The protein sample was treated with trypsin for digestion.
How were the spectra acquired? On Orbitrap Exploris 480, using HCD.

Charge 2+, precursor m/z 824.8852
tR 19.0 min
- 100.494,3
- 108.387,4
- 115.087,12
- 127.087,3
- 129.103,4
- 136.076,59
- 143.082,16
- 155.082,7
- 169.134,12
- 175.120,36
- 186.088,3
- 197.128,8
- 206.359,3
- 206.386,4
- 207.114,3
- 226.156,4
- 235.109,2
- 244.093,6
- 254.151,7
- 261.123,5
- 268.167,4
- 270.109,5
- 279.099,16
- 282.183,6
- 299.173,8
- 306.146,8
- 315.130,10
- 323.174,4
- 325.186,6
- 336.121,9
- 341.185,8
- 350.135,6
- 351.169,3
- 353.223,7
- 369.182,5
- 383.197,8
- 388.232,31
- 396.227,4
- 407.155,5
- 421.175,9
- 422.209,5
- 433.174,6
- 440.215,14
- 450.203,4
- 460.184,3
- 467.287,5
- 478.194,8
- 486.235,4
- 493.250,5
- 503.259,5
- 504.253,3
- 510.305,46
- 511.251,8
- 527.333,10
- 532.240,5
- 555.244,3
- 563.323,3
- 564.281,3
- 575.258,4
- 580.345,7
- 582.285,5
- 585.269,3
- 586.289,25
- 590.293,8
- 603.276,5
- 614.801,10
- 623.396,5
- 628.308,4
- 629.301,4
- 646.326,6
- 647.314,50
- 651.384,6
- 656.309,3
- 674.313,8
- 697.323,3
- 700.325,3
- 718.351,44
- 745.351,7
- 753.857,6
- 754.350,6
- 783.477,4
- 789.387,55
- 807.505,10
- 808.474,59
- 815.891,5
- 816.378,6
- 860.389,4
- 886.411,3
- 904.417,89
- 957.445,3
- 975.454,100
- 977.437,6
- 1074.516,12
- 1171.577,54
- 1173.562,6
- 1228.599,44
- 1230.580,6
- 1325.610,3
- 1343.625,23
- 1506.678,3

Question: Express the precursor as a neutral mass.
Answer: Neutral mass: 1647.756 Da; formula: (m/z − 1.00728) × 2.

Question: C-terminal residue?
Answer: Arginine (R).

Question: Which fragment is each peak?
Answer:
m/z 175.120: y1 +R
m/z 388.232: y4 +GGV
m/z 503.259: y5 +D
m/z 590.293: y6 +S
m/z 647.314: y7 +G
m/z 718.351: y8 +A
m/z 789.387: y9 +A
m/z 904.417: y10 +D
m/z 975.454: y11 +A
m/z 1074.516: y12 +V
m/z 1171.577: y13 +P
m/z 586.289: y13++
m/z 1228.599: y14 +G
m/z 614.801: y14++
m/z 1343.625: y15 +D
m/z 1506.678: y16 +Y
m/z 143.082: b2 +AA
m/z 306.146: b3 +Y
m/z 421.175: b4 +D
m/z 478.194: b5 +G
m/z 674.313: b7 +PV
m/z 745.351: b8 +A
m/z 860.389: b9 +D
m/z 486.235: y5-NH3
m/z 629.301: y7-H2O
m/z 886.411: y10-H2O
m/z 957.445: y11-H2O
m/z 1325.610: y15-H2O
m/z 460.184: b5-H2O
m/z 656.309: b7-H2O
m/z 115.087: a2
m/z 450.203: a5
m/z 646.326: a7
m/z 816.378: precursor-NH3++
m/z 127.087: int GP-CO
m/z 155.082: int GP
m/z 169.134: int PV-CO
m/z 197.128: int PV
m/z 207.114: int AY-CO
m/z 235.109: int AY
m/z 254.151: int GPV
m/z 268.167: int PVA
m/z 270.109: int DGP
m/z 279.099: int YD
m/z 315.130: int DAAG
m/z 325.186: int GPVA
m/z 336.121: int YDG
m/z 350.135: int AYD
m/z 383.197: int PVAD
m/z 407.155: int AYDG
m/z 433.174: int YDGP
m/z 136.076: Imm-Y

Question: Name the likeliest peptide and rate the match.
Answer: AAYDGPVADAAGSDGGVR
Chance of being right: 99%
Lower-ranked matches: none in contention

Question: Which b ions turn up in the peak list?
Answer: b2, b3, b4, b5, b7, b8 and b9.

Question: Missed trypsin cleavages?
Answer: No missed cleavages.